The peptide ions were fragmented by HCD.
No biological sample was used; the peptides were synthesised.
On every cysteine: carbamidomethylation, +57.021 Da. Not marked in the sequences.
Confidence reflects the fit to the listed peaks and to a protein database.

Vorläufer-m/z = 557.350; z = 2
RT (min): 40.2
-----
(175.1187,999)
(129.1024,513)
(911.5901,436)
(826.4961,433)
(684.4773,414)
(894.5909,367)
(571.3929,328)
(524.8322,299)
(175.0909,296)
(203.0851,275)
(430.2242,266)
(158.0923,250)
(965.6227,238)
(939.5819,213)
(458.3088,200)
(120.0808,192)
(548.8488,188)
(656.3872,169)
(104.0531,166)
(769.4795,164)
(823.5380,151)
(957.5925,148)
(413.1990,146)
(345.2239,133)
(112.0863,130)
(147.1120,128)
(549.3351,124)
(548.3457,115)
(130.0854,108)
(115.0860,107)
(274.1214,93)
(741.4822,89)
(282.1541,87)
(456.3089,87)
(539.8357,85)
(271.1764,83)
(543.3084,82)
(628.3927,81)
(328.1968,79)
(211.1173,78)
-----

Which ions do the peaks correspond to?
104.0531: Imm-M
112.0863: Imm-R-17
158.0923: y1-17
175.0909: a2
175.1187: y1
203.0851: b2
271.1764: y2-17
274.1214: b3
328.1968: y3-17
345.2239: y3
413.1990: b4-17
430.2242: b4
456.3089: y8(2+)
458.3088: y4
543.3084: b5
548.3457: precursor-18(2+)
571.3929: y5
628.3927: a6
656.3872: b6
684.4773: y6
741.4822: a7
769.4795: b7
826.4961: b8
894.5909: y8-17
911.5901: a9
939.5819: b9
965.6227: y9-17

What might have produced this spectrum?
1) MAARILLGLR, probability 99%

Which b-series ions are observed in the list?
b2, b3, b4, b5, b6, b7, b8 and b9.